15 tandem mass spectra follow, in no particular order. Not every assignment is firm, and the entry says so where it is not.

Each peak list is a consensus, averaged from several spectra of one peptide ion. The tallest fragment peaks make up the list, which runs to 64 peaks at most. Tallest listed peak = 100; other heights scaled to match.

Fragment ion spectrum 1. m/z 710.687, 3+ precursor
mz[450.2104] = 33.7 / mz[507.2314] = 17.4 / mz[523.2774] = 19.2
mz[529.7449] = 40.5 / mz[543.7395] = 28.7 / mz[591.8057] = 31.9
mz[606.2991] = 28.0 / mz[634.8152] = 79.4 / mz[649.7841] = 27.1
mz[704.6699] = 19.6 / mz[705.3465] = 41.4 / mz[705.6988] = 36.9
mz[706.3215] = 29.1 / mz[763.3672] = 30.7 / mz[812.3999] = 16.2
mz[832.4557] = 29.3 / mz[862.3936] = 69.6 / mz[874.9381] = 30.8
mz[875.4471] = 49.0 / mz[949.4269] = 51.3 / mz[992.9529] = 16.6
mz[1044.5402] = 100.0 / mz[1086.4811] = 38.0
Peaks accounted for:
* 450.2104 = y4
* 507.2314 = y5
* 543.7395 = b9 2+
* 606.2991 = y6
* 634.8152 = y12 2+
* 649.7841 = b11 2+
* 704.6699 = parent-H2O 3+
* 706.3215 = b12 2+
* 812.3999 = b14 2+
* 832.4557 = y8
* 862.3936 = b7
* 949.4269 = b8
* 1044.5402 = y10
* 1086.4811 = b9
Proposed sequence: RYNAIEDSHPDLIVGSTDK
Certainty: fairly confident

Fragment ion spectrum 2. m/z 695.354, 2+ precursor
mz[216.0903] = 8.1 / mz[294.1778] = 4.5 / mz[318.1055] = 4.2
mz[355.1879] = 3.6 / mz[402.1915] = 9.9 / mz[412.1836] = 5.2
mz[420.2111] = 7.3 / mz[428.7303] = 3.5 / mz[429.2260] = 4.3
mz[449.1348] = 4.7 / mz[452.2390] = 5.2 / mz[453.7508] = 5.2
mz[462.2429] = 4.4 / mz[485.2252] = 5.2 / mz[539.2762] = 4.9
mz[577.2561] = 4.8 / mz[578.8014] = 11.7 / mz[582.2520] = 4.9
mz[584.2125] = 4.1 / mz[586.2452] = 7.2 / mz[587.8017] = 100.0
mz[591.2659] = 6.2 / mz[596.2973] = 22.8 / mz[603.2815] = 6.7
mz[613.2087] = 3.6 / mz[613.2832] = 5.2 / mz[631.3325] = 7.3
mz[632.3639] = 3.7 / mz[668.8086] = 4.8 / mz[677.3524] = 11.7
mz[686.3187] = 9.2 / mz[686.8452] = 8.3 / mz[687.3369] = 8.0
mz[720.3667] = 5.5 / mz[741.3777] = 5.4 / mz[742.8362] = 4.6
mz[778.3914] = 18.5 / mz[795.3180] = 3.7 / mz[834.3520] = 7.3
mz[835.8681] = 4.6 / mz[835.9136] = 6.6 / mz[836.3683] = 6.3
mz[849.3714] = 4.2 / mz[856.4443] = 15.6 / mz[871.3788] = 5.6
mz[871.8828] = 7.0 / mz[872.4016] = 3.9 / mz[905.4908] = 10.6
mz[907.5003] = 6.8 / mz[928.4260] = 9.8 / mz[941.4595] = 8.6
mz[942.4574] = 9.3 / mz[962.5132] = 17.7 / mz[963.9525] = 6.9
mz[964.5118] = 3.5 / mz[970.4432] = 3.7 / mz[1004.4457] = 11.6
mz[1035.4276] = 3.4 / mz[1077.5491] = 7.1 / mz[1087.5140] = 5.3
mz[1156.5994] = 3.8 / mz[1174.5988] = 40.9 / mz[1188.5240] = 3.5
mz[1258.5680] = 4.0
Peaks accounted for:
* 216.0903 = b2
* 294.1778 = y2
* 452.2390 = y4
* 539.2762 = y5
* 578.8014 = y12-H2O 2+
* 582.2520 = b6
* 587.8017 = y12 2+
* 596.2973 = y6
* 677.3524 = y7-H2O
* 686.8452 = parent-NH3 2+
* 687.3369 = parent-NH3 2+ iso1
* 905.4908 = y9
* 962.5132 = y10
* 1077.5491 = y11
* 1156.5994 = y12-H2O
* 1174.5988 = y12
Proposed sequence: SQPDGPIVGSGTFK
Certainty: confident

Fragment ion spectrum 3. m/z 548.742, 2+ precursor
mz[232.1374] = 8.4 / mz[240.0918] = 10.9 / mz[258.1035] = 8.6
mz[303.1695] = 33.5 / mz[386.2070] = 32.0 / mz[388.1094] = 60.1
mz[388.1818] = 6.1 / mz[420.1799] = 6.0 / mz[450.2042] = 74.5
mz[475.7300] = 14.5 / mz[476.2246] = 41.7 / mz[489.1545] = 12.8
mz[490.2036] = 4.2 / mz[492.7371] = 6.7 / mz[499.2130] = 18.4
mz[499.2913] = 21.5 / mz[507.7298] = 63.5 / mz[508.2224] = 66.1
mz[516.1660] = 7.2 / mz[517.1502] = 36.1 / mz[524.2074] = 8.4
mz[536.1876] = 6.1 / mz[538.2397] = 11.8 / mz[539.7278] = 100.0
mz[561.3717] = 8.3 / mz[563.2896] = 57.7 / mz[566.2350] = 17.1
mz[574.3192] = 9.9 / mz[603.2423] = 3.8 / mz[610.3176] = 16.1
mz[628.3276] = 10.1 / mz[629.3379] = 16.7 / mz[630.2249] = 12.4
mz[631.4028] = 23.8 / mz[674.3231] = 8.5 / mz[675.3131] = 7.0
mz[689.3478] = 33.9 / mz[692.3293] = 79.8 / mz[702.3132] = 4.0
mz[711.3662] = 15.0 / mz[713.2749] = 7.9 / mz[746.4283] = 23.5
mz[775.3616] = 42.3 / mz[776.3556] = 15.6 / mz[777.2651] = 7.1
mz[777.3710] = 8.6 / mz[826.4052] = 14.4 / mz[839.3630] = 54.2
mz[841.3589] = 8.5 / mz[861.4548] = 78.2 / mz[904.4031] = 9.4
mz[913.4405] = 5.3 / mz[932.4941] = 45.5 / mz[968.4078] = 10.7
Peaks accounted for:
* 232.1374 = y2
* 240.0918 = b2-H2O
* 258.1035 = b2
* 303.1695 = y3
* 386.2070 = y4-CH4SO
* 388.1094 = b3-NH3
* 388.1818 = y7-CH4SO 2+
* 420.1799 = y7 2+
* 450.2042 = y4
* 499.2913 = y5-CH4SO
* 516.1660 = b4-H2O
* 517.1502 = b4-NH3
* 539.7278 = parent-H2O 2+
* 563.2896 = y5
* 628.3276 = y6-CH4SO
* 630.2249 = b5-NH3
* 674.3231 = y6-H2O
* 675.3131 = y6-NH3
* 692.3293 = y6
* 775.3616 = y7-CH4SO
* 776.3556 = y7-CH4SO iso1
* 777.2651 = b6-NH3
* 777.3710 = y7-CH4SO iso2
* 839.3630 = y7
* 904.4031 = y8-CH4SO
* 968.4078 = y8
Proposed sequence: QEM[+15.9949]ELM[+15.9949]AGR
Certainty: confident

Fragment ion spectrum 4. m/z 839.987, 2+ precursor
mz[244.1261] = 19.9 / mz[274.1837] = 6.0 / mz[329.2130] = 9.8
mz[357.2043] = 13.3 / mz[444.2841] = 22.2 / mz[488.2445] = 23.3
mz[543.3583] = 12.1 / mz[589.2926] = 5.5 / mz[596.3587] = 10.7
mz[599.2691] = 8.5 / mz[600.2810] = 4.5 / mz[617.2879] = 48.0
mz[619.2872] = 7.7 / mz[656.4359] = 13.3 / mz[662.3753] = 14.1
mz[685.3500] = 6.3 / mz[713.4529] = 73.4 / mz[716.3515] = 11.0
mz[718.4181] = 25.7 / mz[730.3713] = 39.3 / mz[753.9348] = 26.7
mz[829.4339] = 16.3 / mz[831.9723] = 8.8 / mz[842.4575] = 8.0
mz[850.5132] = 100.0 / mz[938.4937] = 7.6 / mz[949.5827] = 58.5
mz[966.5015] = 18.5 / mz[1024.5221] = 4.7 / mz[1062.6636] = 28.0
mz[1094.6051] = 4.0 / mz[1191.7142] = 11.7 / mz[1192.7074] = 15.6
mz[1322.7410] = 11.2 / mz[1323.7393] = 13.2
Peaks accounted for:
* 244.1261 = b3
* 274.1837 = y2
* 329.2130 = a4
* 357.2043 = b4
* 444.2841 = y4
* 488.2445 = b5
* 543.3583 = y5
* 589.2926 = a6
* 596.3587 = y11 2+
* 617.2879 = b6
* 656.4359 = y6
* 713.4529 = y7
* 718.4181 = y13 2+
* 730.3713 = b7
* 753.9348 = y14 2+
* 829.4339 = b8
* 850.5132 = y8
* 938.4937 = a9
* 949.5827 = y9
* 966.5015 = b9
* 1062.6636 = y10
* 1191.7142 = y11
* 1192.7074 = y11 iso1
* 1322.7410 = y12
* 1323.7393 = y12 iso1
Proposed sequence: TAAIMEIVHGLVGLVR
Certainty: confident

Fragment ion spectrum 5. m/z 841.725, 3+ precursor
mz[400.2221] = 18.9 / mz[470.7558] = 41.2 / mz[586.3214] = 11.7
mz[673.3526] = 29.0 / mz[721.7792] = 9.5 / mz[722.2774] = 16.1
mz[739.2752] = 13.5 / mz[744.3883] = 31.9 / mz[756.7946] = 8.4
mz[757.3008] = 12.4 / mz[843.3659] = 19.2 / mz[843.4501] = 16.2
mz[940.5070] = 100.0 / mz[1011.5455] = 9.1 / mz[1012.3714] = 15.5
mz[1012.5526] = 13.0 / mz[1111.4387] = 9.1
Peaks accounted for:
* 400.2221 = y3
* 470.7558 = y9 2+
* 586.3214 = y5
* 673.3526 = y6
* 739.2752 = b7
* 744.3883 = y7
* 843.4501 = y8
* 940.5070 = y9
* 1011.5455 = y10
* 1012.3714 = b10
* 1111.4387 = b11
Proposed sequence: TNYSSDASGEVTDGGAAPVASSVPQR
Certainty: fairly confident

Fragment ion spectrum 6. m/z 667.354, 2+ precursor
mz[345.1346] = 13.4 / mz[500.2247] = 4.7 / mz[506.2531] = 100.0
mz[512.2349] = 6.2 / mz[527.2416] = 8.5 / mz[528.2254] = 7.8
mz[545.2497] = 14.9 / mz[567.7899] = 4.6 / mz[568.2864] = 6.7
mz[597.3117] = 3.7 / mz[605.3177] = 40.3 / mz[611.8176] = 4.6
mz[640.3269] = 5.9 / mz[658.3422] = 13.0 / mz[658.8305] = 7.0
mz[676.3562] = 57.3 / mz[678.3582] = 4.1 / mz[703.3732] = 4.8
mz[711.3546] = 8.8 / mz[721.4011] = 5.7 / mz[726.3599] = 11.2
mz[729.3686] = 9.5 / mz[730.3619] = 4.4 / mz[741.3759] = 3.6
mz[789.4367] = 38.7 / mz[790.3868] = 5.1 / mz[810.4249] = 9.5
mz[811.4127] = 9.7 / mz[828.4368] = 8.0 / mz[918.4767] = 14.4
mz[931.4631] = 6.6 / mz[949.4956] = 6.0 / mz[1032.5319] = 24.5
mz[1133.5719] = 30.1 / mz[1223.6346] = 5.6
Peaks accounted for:
* 345.1346 = internal TNE
* 506.2531 = y4
* 527.2416 = b5-H2O
* 528.2254 = b5-NH3
* 545.2497 = b5
* 605.3177 = y5
* 640.3269 = b6-H2O
* 658.3422 = b6
* 658.8305 = parent-NH3 2+
* 676.3562 = y6
* 711.3546 = b7-H2O
* 729.3686 = b7
* 730.3619 = b7 iso1
* 789.4367 = y7
* 810.4249 = b8-H2O
* 811.4127 = b8-NH3
* 828.4368 = b8
* 918.4767 = y8
* 1032.5319 = y9
* 1133.5719 = y10
Proposed sequence: SITNELAVPFDK
Certainty: confident

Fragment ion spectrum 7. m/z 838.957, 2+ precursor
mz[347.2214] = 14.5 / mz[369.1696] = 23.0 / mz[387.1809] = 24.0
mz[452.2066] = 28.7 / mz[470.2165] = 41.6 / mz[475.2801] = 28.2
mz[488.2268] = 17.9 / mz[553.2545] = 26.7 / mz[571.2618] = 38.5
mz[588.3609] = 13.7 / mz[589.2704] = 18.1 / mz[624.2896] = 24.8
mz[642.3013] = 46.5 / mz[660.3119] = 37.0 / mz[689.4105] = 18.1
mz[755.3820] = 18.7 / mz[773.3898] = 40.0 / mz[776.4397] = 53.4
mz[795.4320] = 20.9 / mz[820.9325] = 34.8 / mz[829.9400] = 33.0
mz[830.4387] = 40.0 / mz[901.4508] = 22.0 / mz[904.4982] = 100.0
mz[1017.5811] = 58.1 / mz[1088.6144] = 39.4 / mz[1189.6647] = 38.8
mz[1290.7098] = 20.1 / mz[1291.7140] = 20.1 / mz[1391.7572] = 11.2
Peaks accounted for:
* 347.2214 = y3
* 369.1696 = b4-H2O
* 387.1809 = b4
* 470.2165 = b5-H2O
* 475.2801 = y4
* 488.2268 = b5
* 571.2618 = b6-H2O
* 588.3609 = y5
* 589.2704 = b6
* 642.3013 = b7-H2O
* 660.3119 = b7
* 689.4105 = y6
* 755.3820 = b8-H2O
* 773.3898 = b8
* 776.4397 = y7
* 795.4320 = y15 2+
* 829.9400 = parent-H2O 2+
* 830.4387 = parent-NH3 2+
* 901.4508 = b9
* 904.4982 = y8
* 1017.5811 = y9
* 1088.6144 = y10
* 1189.6647 = y11
* 1290.7098 = y12
* 1291.7140 = y12 iso1
* 1391.7572 = y13
Proposed sequence: SPTTTTAIQSTIQSIK
Certainty: confident

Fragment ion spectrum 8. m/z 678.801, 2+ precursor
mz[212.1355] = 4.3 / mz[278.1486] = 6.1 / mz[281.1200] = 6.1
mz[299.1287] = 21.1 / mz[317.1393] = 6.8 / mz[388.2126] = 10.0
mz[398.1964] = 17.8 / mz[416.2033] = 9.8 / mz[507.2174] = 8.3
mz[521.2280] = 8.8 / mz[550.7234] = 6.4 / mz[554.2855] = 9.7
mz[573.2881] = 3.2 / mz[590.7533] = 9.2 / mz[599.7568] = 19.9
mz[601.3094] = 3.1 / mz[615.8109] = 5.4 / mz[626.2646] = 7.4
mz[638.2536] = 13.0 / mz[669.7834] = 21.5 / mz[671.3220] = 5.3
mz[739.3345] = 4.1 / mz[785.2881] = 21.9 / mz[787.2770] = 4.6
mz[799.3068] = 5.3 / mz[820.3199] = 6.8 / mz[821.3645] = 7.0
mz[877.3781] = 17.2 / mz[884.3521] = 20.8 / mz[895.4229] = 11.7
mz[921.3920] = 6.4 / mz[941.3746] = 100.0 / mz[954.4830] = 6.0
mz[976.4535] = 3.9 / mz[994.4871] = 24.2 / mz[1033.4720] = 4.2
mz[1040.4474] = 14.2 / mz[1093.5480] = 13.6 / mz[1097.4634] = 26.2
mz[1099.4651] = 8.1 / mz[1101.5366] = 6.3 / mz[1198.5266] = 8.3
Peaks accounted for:
* 278.1486 = y2
* 299.1287 = b4-H2O
* 317.1393 = b4
* 388.2126 = a5
* 398.1964 = b5-H2O
* 416.2033 = b5
* 507.2174 = y4
* 554.2855 = b7-H2O
* 590.7533 = y11-H2O 2+
* 599.7568 = y11 2+
* 626.2646 = y12-H2O 2+
* 638.2536 = y5
* 669.7834 = parent-H2O 2+
* 785.2881 = y6
* 877.3781 = y8-CH4SO
* 884.3521 = y7
* 941.3746 = y8
* 976.4535 = y9-CH4SO
* 1033.4720 = y10-CH4SO
* 1040.4474 = y9
* 1097.4634 = y10
Proposed sequence: SATGVGVM[+15.9949]MNDMK
Certainty: fairly confident
Runners-up: SATGVGVMM[+15.9949]NDMK [doubtful]
Too few site-determining ions to place the modification firmly.

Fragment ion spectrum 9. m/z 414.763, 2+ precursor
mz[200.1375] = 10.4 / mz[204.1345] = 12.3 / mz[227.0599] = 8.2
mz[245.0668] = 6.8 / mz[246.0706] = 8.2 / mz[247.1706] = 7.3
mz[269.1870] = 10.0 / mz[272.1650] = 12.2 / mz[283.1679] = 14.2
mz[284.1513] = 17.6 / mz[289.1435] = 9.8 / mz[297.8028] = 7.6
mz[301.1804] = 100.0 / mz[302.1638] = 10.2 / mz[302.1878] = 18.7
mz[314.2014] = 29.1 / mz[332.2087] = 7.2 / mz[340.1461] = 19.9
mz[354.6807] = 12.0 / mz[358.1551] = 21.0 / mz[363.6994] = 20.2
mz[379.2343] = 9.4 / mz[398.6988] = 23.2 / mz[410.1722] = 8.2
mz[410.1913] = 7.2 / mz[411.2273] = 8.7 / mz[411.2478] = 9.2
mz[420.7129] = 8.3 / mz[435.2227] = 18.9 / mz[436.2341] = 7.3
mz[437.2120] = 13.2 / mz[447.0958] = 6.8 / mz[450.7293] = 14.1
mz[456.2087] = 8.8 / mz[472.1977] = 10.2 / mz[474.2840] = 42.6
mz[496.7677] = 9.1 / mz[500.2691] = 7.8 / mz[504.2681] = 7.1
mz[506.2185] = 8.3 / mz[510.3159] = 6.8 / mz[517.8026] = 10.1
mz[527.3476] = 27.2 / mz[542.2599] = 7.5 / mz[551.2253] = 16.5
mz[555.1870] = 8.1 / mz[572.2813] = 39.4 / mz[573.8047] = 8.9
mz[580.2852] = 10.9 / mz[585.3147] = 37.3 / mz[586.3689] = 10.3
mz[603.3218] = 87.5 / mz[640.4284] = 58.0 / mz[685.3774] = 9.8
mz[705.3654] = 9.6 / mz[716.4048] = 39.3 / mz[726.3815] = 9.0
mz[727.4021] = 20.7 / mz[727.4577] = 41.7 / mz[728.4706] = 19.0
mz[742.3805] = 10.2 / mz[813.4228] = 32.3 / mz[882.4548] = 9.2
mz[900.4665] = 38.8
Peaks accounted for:
* 204.1345 = y2
* 283.1679 = y3-H2O
* 284.1513 = b3-H2O
* 301.1804 = y3
* 302.1638 = b3
* 302.1878 = y3 iso1
* 314.2014 = internal SLL
* 510.3159 = b5-H2O
* 527.3476 = y5
* 640.4284 = y6
* 727.4577 = y7
* 728.4706 = y7 iso1
Proposed sequence: TSLLLPGK
Certainty: confident

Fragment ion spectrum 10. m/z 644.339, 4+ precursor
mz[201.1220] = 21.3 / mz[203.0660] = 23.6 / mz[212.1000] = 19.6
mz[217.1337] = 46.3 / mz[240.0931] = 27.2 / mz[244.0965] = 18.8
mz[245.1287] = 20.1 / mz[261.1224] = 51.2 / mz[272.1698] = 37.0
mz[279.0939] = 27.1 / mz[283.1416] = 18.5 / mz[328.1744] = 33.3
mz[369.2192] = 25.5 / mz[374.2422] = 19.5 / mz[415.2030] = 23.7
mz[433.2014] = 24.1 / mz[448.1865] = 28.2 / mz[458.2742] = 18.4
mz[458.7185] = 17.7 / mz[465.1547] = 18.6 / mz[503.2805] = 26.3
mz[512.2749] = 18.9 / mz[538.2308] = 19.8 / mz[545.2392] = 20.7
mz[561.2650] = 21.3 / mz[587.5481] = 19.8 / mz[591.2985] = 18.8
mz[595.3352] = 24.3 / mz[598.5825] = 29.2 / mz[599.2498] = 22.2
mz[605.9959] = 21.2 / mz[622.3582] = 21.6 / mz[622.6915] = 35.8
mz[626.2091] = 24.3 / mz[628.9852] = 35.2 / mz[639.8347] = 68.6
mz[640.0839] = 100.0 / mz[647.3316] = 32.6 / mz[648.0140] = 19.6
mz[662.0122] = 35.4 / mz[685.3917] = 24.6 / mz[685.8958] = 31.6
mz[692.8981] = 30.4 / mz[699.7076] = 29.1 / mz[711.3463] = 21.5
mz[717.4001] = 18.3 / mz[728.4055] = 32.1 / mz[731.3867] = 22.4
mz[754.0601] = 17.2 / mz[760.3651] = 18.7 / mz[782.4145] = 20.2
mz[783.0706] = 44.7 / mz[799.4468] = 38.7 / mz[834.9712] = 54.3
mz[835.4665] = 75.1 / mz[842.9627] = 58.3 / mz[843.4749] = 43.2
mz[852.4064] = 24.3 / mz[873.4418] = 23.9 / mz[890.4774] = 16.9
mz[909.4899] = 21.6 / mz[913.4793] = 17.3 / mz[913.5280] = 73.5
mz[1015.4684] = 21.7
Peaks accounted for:
* 587.5481 = y21 4+
* 591.2985 = b5
* 628.9852 = y17 3+
* 639.8347 = parent-H2O 4+
* 640.0839 = parent-NH3 4+
* 662.0122 = y18 3+
* 699.7076 = y19 3+
* 754.0601 = y20 3+
* 760.3651 = y7
* 783.0706 = y21 3+
* 873.4418 = y8
Proposed sequence: QVSYLVIRDDNGNVKLDC[+57.0215]PAIGK
Certainty: fairly confident

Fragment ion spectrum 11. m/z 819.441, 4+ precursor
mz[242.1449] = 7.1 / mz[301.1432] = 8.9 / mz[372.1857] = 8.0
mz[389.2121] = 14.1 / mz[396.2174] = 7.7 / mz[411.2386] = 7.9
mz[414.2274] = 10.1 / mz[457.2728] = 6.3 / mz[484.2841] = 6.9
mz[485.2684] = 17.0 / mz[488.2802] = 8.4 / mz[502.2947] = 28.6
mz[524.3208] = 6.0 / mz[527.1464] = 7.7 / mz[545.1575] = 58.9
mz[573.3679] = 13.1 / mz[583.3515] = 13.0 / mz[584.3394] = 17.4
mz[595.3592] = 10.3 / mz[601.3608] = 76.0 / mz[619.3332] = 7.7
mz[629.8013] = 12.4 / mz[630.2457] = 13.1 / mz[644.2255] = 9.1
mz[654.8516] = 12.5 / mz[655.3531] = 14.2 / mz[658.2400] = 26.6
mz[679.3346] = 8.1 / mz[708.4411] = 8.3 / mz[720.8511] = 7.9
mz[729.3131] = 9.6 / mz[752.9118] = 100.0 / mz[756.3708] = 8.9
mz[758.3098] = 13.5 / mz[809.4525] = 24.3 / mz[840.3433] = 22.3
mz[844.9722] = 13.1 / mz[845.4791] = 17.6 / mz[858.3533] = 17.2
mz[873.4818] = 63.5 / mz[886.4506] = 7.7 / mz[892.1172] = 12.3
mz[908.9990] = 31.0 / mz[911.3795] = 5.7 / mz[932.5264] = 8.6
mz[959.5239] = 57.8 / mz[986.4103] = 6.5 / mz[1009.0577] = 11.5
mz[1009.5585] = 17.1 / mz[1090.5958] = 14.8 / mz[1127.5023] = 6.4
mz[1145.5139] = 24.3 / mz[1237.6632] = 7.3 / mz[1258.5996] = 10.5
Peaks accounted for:
* 242.1449 = b2
* 301.1432 = internal TAGA
* 372.1857 = b3-NH3
* 389.2121 = b3
* 411.2386 = y3
* 457.2728 = internal FLVP
* 484.2841 = b4-H2O
* 485.2684 = b4-NH3
* 502.2947 = b4
* 524.3208 = y4
* 545.1575 = internal PDGC[+57.0215]D
* 573.3679 = a5
* 583.3515 = b5-H2O
* 584.3394 = b5-NH3
* 595.3592 = y5
* 601.3608 = b5
* 619.3332 = y11 2+
* 654.8516 = y12 2+
* 655.3531 = y12 2+ iso1
* 658.2400 = internal PDGC[+57.0215]DL
* 708.4411 = y6
* 752.9118 = y14 2+
* 809.4525 = y15 2+
* 844.9722 = y16 2+
* 845.4791 = y16 2+ iso1
* 873.4818 = y17 2+
* 892.1172 = y26 3+
* 908.9990 = y18 2+
* 932.5264 = y8
* 959.5239 = y19 2+
* 1009.0577 = y20 2+
* 1009.5585 = y20 2+ iso1
* 1090.5958 = y10
* 1127.5023 = b10-H2O
* 1145.5139 = b10
* 1237.6632 = y11
* 1258.5996 = b11
Proposed sequence: QLFLVPDGC[+57.0215]DLVTAGALPVAFGTSHLALVHR
Certainty: confident

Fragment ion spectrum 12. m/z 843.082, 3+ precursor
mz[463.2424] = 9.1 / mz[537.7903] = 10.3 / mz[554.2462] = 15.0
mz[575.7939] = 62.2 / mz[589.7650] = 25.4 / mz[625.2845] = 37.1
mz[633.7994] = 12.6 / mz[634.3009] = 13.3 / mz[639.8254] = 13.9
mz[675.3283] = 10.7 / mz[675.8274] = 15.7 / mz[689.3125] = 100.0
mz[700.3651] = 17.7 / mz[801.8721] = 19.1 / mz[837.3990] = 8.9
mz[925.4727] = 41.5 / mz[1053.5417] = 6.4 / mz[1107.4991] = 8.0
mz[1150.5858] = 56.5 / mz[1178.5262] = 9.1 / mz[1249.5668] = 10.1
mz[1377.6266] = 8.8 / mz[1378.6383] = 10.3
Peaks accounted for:
* 463.2424 = y7 2+
* 554.2462 = b11 2+
* 575.7939 = y9 2+
* 589.7650 = b12 2+
* 625.2845 = b13 2+
* 639.8254 = y10 2+
* 675.3283 = y11 2+
* 675.8274 = y11 2+ iso1
* 689.3125 = b14 2+
* 700.3651 = y5
* 801.8721 = b16 2+
* 837.3990 = parent-NH3 3+
* 925.4727 = y7
* 1053.5417 = y8
* 1107.4991 = b11
* 1150.5858 = y9
* 1178.5262 = b12
* 1249.5668 = b13
* 1377.6266 = b14
* 1378.6383 = b14 iso1
Proposed sequence: SPDDRPEPAAAAAQPQPQPLEWR
Certainty: fairly confident

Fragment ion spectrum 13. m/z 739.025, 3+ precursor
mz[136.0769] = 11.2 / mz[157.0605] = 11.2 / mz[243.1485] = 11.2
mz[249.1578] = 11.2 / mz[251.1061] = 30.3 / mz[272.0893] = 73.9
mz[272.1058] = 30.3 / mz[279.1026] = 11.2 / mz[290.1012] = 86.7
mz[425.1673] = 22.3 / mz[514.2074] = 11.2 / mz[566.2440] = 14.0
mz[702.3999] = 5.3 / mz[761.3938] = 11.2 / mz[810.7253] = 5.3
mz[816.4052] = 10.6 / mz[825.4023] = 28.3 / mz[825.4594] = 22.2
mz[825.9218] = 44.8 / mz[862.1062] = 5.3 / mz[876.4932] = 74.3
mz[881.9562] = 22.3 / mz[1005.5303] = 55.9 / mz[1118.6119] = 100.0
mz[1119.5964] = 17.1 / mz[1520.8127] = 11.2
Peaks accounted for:
* 136.0769 = immonium Y
* 157.0605 = b2-H2O
* 251.1061 = internal DY-CO
* 272.0893 = b3-H2O
* 279.1026 = internal DY
* 290.1012 = b3
* 566.2440 = b5
* 702.3999 = y6
* 816.4052 = y15-H2O 2+
* 825.4023 = y15 2+
* 876.4932 = y8
* 881.9562 = y16 2+
* 1005.5303 = y9
* 1118.6119 = y10
* 1119.5964 = y10 iso1
* 1520.8127 = y14
Proposed sequence: SSDYLESSDILESSLNAKEK
Certainty: fairly confident

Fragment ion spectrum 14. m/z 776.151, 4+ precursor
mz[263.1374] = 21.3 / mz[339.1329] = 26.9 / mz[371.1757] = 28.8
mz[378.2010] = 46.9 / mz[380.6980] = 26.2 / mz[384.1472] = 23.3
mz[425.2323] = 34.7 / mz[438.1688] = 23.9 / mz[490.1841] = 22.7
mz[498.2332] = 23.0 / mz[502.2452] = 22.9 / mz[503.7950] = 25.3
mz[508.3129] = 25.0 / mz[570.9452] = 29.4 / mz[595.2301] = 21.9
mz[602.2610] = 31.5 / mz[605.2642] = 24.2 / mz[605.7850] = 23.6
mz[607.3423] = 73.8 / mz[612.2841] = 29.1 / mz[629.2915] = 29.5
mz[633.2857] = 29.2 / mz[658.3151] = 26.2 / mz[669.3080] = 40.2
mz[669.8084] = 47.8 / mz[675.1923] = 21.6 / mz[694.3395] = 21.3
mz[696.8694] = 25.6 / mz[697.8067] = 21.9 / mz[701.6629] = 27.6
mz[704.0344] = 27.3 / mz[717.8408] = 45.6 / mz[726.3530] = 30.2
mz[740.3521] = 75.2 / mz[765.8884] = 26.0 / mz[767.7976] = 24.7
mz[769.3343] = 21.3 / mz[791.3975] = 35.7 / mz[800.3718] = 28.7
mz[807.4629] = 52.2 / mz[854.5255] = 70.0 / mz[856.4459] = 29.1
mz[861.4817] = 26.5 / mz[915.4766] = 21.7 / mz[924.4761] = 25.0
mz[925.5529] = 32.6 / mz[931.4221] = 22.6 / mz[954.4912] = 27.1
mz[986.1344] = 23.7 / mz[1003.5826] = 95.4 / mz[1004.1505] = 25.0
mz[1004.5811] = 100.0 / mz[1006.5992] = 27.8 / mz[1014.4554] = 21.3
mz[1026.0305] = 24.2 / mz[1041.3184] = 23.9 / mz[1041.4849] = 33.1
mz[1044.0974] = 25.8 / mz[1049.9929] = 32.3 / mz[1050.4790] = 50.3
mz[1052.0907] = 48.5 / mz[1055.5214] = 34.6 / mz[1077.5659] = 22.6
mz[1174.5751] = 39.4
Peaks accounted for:
* 607.3423 = y5
* 669.3080 = b12-H2O 2+
* 669.8084 = b12-NH3 2+
* 726.3530 = b13-NH3 2+
* 791.3975 = b14 2+
* 807.4629 = y7
* 915.4766 = y16-H2O 2+
* 924.4761 = y16 2+
* 1003.5826 = y9
* 1004.5811 = y9 iso1
* 1041.4849 = b18-NH3 2+
* 1049.9929 = b18 2+
* 1050.4790 = b18 2+ iso1
Proposed sequence: QNQTIDKPEEATIIEMQEPVSLTFALR
Certainty: tentative

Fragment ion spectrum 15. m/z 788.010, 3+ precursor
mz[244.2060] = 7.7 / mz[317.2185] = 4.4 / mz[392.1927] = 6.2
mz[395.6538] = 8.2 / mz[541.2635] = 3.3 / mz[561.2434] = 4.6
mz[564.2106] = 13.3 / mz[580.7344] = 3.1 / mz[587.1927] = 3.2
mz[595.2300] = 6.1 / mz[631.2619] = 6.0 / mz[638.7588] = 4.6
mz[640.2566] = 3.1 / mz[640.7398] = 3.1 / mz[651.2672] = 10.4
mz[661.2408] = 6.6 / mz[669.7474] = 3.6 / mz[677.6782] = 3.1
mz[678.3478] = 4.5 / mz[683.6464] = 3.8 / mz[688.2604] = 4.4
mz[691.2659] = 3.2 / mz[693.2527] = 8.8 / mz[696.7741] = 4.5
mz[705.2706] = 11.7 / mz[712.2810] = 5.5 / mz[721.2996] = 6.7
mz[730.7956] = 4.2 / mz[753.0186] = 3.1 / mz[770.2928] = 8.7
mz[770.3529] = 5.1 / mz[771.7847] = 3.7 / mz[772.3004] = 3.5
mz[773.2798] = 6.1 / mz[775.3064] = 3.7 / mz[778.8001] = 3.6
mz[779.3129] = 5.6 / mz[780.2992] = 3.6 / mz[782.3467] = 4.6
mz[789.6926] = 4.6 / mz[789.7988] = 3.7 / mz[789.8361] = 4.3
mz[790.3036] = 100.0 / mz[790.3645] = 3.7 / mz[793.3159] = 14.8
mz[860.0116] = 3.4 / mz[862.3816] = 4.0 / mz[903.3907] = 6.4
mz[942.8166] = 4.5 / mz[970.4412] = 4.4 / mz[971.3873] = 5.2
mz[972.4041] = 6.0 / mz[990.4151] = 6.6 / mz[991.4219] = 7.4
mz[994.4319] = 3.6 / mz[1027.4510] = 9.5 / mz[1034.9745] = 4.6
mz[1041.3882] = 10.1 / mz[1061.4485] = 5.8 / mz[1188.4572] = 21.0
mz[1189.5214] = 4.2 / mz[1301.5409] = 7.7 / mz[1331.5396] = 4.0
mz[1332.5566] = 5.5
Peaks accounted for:
* 395.6538 = y6 2+
* 561.2434 = b6
* 564.2106 = y4
* 693.2527 = y5
* 772.3004 = y6-H2O
* 773.2798 = y6-NH3
* 790.3036 = y6
* 793.3159 = b8-H2O
* 903.3907 = y7
* 972.4041 = y8-H2O
* 990.4151 = y8
* 991.4219 = y8 iso1
* 1041.3882 = b10
* 1061.4485 = y9
* 1188.4572 = b11
* 1301.5409 = b12
Proposed sequence: TGATTESYDDFLASLPENDC[+57.0215]R
Certainty: fairly confident

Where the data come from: Species of origin: Zea mays. Fragmentation method: CID.